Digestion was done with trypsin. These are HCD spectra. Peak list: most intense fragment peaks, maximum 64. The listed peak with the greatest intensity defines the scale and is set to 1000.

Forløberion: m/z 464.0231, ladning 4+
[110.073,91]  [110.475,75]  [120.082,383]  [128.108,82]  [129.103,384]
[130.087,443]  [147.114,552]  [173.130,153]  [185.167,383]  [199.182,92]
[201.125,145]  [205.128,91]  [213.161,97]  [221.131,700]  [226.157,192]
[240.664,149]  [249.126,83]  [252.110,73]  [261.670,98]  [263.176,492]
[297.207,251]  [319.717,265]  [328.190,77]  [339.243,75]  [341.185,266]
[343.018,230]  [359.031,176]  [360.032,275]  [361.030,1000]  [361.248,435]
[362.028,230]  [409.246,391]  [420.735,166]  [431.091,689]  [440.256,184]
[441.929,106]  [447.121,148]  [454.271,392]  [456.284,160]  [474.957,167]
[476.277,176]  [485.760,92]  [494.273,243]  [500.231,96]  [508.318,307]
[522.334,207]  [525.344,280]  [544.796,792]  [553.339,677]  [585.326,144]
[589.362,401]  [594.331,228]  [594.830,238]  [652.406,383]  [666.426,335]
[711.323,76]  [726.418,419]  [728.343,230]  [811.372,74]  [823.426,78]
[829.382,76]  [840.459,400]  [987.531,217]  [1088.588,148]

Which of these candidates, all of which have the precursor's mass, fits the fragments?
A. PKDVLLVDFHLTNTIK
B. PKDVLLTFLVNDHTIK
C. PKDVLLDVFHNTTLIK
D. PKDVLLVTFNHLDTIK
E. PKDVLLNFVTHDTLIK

Answer: D
Matched b and y ion counts: 10 for A, 8 for B, 8 for C, 17 for D and 10 for E.

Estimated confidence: 99%
Interpreted peaks: 544.796 y(9)++; 221.131 internal TF-CO; 553.339 b(5)+; 147.114 y(1)+; 130.087 y(1)-NH3+; 361.248 y(3)+; 726.418 y(6)+; 589.362 y(5)+; 840.459 y(7)+; 129.103 y(1)-H2O+; 185.167 internal VL-CO; 120.082 imm. F; 666.426 b(6)+; 525.344 a(5)+; 341.185 b(3)+; 494.273 y(8)++; 594.830 y(10)++ isotope; 594.331 y(10)++; 987.531 y(8)+; 226.157 b(2)+; 440.256 b(4)+; 476.277 y(4)+; 420.735 y(7)++; 456.284 internal KDVL; 173.130 internal VT-CO; 1088.588 y(9)+; 201.125 internal VT; 585.326 y(10)-H2O++; 213.161 internal VL; 500.231 internal TFNH; 485.760 y(8)-NH3++; 110.073 imm. H; 249.126 internal TF; 328.190 internal DVL; 252.110 internal NH